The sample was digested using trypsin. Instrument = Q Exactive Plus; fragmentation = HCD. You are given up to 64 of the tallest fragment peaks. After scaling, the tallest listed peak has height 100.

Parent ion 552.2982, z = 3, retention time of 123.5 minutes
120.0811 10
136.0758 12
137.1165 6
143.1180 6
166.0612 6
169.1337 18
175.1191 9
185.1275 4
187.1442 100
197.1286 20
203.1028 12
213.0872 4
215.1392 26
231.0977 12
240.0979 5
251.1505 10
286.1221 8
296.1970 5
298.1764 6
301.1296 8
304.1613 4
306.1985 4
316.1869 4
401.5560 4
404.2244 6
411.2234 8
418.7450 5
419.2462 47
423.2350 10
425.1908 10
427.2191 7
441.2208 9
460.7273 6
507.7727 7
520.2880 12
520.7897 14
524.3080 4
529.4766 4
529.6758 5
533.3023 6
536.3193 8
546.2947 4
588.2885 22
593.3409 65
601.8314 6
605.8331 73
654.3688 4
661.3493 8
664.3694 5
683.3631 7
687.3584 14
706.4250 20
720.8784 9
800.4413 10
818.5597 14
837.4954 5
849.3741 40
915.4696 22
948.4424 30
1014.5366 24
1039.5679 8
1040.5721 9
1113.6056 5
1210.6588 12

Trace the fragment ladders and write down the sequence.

The precursor at m/z 552.2982, charge 3+, has a neutral mass of 1653.873 Da.

The y series is read from the C-terminus and starts from water plus a proton (19.018):
y1 175.1191: +156.1013 = R
y2 304.1613: +129.0422 = tentatively E
y3 441.2208: +137.0595 = H
y4 588.2885: +147.0677 = F
y5 687.3584: +99.0699 = V
y6 800.4413: +113.0829 = L/I
y7 915.4696: +115.0283 = D
y8 1014.5366: +99.0670 = V
y9 1113.6056: +99.0690 = V
y10 1210.6588: +97.0532 = P
Interval from the last y ion to the full peptide (MH+): 444.22 = residues not identified by this step

Series: b; read from: N-terminus; start: a proton (1.007):
b2 215.1392: +214.1319 = a mass that would fit L/I + T
b3 316.1869: +101.0477 = T

Between the cleavages of b 316.1869 and y 1210.6588, by the precursor mass: 129.04 = E

Sequence with mass gaps: {214.1319}TEPVVDLVFH{129.0422}R. L is written for L/I.

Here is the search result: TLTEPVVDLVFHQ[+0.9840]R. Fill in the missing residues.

TL weighs 214.132, for the gap of 214.1319.
Q[+0.9840] weighs 129.043, for the gap of 129.0422.
Whole peptide: calculated 1653.873 Da, measured 1653.873.

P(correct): 0.99
Interpreted peaks: {"175.1191": "y1", "304.1613": "y2", "441.2208": "y3", "588.2885": "y4", "687.3584": "y5", "800.4413": "y6", "915.4696": "y7", "1014.5366": "y8", "507.7727": "y8 2+", "1113.6056": "y9", "1210.6588": "y10", "605.8331": "y10 2+", "720.8784": "y12 2+", "215.1392": "b2", "316.1869": "b3", "661.3493": "y11-H2O 2+", "197.1286": "b2-H2O", "298.1764": "b3-H2O", "427.2191": "b4-H2O", "187.1442": "a2", "546.2947": "precursor-H2O 3+", "203.1028": "int TE-CO", "213.0872": "int TE-H2O", "231.0977": "int TE", "296.1970": "int PVV", "411.2234": "int PVVD", "524.3080": "int PVVDL", "120.0811": "immonium F"}